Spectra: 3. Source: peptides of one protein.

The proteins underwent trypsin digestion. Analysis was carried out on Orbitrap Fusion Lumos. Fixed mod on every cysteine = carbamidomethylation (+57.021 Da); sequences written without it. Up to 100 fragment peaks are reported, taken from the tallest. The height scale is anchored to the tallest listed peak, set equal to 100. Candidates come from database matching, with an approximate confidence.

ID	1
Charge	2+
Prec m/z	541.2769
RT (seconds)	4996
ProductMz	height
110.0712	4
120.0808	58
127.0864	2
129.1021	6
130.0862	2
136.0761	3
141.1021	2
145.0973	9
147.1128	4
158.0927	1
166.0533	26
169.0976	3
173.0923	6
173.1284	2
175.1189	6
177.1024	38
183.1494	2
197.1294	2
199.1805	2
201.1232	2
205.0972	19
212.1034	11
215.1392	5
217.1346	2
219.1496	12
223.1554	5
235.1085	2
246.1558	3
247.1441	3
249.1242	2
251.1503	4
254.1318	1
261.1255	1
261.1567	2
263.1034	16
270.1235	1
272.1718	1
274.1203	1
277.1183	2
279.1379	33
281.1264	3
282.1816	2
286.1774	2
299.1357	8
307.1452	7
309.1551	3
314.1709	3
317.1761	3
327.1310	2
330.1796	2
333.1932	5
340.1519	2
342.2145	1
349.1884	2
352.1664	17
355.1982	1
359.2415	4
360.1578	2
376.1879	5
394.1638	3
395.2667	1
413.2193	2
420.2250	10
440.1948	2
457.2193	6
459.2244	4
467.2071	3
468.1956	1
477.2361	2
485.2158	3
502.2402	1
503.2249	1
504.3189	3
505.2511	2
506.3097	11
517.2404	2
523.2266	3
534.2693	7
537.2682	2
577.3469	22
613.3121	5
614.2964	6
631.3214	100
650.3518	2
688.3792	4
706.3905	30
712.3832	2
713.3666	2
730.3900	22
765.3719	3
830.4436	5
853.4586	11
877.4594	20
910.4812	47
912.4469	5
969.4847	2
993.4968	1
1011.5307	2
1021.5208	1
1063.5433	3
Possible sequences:
- GFFVPNSWK: 0.99
Matched peaks: [(120.0808, "imm(F)"), (129.1021, "y1-18"), (130.0862, "y1-17"), (147.1128, "y1"), (177.1024, "a2"), (197.1294, "int VP"), (205.0972, "b2"), (212.1034, "int PN"), (219.1496, "int FV-28"), (247.1441, "int FV"), (274.1203, "int SW"), (281.1264, "int PNS-18"), (299.1357, "int PNS"), (333.1932, "y2"), (352.1664, "b3"), (420.2250, "y3"), (485.2158, "int PNSW"), (517.2404, "y4-17"), (534.2693, "y4"), (613.3121, "y5-18"), (614.2964, "y5-17"), (631.3214, "y5"), (712.3832, "y6-18"), (713.3666, "y6-17"), (730.3900, "y6"), (877.4594, "y7")]
Further peaks fit a co-eluting peptide: ATGFEAFLAR, charge 2, m/z 541.78; its peaks: b2 173.0923, y1 175.1189, y2 246.1558, y3 359.2415, y4 506.3097, y5 577.3469, y6 706.3905, y7 853.4586, y8 910.4812, y9 1011.5307

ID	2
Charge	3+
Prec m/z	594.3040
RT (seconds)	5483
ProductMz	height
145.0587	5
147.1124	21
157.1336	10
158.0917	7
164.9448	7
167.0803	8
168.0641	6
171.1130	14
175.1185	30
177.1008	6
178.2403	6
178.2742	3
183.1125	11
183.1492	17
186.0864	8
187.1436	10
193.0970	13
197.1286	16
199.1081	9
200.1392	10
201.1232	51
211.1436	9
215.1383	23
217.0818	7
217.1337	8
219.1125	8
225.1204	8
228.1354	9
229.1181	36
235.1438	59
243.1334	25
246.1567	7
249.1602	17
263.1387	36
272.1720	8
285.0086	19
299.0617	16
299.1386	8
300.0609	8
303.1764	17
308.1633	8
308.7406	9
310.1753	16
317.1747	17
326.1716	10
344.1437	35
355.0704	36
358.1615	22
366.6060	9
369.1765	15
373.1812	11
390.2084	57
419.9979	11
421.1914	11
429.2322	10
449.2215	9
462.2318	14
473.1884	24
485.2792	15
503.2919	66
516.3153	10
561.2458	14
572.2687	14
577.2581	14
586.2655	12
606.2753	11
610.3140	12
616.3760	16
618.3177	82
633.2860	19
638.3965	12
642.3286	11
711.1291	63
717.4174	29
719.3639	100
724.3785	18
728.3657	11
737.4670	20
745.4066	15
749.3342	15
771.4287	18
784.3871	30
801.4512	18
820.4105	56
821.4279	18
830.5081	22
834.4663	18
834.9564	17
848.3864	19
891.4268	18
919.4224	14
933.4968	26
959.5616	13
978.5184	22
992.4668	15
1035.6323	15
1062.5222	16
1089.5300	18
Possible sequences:
- VYIDDIELTTEVSGAR: 0.99
Matched peaks: [(158.0917, "y1-17"), (175.1185, "y1"), (235.1438, "a2"), (246.1567, "y2"), (263.1387, "b2"), (303.1764, "y3"), (344.1437, "int IDD"), (358.1615, "int DIE"), (373.1812, "y4-17"), (390.2084, "y4"), (473.1884, "int DDIE"), (606.2753, "b5"), (618.3177, "y6"), (719.3639, "b6"), (820.4105, "y8"), (933.4968, "y9"), (1062.5222, "b9")]

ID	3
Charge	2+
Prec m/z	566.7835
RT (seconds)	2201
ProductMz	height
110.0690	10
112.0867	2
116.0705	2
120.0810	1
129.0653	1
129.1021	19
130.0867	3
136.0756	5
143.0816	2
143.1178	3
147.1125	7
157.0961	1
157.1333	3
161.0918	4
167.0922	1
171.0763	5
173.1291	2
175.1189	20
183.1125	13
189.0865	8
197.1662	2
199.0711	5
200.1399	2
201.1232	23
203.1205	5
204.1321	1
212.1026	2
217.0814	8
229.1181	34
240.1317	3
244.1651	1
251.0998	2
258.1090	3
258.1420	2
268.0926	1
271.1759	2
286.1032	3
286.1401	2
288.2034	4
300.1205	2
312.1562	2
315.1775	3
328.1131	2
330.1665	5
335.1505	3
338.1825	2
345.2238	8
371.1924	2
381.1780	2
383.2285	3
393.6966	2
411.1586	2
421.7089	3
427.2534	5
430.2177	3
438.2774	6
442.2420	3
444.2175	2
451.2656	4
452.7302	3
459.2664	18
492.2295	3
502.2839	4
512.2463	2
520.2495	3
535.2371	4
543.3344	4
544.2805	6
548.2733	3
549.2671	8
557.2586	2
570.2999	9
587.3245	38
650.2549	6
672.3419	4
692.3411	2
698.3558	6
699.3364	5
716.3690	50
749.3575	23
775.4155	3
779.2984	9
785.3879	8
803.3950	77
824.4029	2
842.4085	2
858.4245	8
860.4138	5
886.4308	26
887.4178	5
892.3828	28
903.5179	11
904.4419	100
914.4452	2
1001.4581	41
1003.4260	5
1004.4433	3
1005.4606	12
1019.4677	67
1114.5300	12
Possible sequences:
- LDTSEQNGIR: 0.99
Matched peaks: [(112.0867, "imm(R-17)"), (161.0918, "int TS-28"), (171.0763, "int TS-18"), (175.1189, "y1"), (189.0865, "int TS"), (199.0711, "int DT-18"), (201.1232, "a2"), (217.0814, "int DT"), (229.1181, "b2"), (258.1090, "int EQ"), (271.1759, "y2-17"), (288.2034, "y2"), (312.1562, "b3-18"), (330.1665, "b3"), (345.2238, "y3"), (393.6966, "y7-17^2"), (442.2420, "y4-17"), (444.2175, "y8-17^2"), (452.7302, "y8^2"), (459.2664, "y4"), (570.2999, "y5-17"), (587.3245, "y5"), (698.3558, "y6-18"), (699.3364, "y6-17"), (716.3690, "y6"), (785.3879, "y7-18"), (803.3950, "y7"), (886.4308, "y8-18"), (887.4178, "y8-17"), (904.4419, "y8"), (1001.4581, "y9-18"), (1019.4677, "y9")]

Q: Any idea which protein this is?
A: Beta-glucuronidase (g.39279, A0A1B6FKQ2, Cuerna arida).

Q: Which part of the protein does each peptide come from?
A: LDTSEQNGIR (73-82), GFFVPNSWK (126-134), VYIDDIELTTEVSGAR (241-256).

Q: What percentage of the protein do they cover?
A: Of 677 residues, they cover 35 (5%).